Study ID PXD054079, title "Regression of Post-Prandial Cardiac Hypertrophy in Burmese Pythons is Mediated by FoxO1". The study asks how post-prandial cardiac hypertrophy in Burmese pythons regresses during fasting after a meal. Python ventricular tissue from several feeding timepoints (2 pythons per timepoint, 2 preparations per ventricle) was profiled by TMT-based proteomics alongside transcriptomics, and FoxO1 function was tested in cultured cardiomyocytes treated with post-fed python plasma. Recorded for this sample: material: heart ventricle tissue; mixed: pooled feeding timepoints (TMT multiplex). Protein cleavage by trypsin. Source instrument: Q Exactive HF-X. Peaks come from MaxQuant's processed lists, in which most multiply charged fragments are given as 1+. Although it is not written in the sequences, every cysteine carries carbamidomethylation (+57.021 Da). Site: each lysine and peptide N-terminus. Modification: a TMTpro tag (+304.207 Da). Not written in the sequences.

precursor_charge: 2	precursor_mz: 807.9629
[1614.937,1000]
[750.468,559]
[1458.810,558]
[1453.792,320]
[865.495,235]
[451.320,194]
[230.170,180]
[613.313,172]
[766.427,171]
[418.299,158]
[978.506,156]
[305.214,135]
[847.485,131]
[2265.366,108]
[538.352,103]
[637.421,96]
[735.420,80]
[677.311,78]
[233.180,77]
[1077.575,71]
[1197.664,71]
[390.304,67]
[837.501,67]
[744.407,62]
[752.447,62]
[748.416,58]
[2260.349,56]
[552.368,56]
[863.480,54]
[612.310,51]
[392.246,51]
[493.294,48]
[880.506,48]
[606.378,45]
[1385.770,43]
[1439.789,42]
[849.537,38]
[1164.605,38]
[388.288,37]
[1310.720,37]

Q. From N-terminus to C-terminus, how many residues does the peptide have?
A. 9 residues.

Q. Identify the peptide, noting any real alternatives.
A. STLEQDVSK
Probability correct: 99%

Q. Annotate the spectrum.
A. 451.320 y(1); 978.506 b(6); 305.214 intact tag; 538.352 y(2); 637.421 y(3); 735.420 b(4); 1077.575 b(7); 752.447 y(4); 863.480 b(5); 392.246 b(1); 493.294 b(2); 880.506 y(5); 606.378 b(3); 1164.605 b(8)

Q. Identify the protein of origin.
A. Early endosome antigen 1 (EEA1, A0A9F5MV58), residues 1148 to 1156.

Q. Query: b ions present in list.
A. b1, b2, b3, b4, b5, b6, b7 and b8.

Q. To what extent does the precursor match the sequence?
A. The error is -0.6 ppm, given a calculated m/z of 807.9633.